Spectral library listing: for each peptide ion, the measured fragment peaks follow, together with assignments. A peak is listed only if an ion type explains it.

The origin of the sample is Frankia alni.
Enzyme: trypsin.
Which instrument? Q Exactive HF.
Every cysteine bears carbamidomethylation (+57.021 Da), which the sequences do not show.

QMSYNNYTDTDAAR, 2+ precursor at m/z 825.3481
136.076	596	immonium Y
175.120	163	y1
232.112	173	a2
242.095	192	b2-H2O
260.107	199	b2
317.193	304	y3
347.136	145	b3
533.267	513	y5
648.292	235	y6
749.340	816	y7
816.337	999	prec-H2O^2+
912.407	528	y8
1026.436	458	y9
1140.486	553	y10
1390.582	648	y12
Probability: 99%